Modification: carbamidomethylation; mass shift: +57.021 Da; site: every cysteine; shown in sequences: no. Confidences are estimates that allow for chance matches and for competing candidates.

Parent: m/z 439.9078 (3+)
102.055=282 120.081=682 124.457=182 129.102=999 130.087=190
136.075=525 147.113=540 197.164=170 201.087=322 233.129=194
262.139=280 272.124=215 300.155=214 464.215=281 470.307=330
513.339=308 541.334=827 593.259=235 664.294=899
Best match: KIGELIAEAMDK (99%)
PTMs: none; Theoretical neutral mass: 1316.7010 Da; Precursor error: +0.4 ppm; Share of listed intensity explained: 73%; Bonds covered: 6 of 11; Observed mass: 1316.702 Da; Residues the ladder does not order: K1-L5, A9-M10
Fragment matches:
  147.11 y1
  262.14 y2
  464.22 y4
  593.26 y5
  664.29 y6
  541.33 b5
  129.10 y1-H2O
  130.09 y1-NH3
  513.34 a5
  201.09 internal AE
  272.12 internal AEA
  300.16 internal IGE
  102.06 immonium E

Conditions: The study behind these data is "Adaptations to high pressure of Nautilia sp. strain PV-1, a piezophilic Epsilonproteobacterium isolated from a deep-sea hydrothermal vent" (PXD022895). The sample originates from Nautilia sp. PV-1. The sample was digested using trypsin. Data acquired on Q Exactive HF.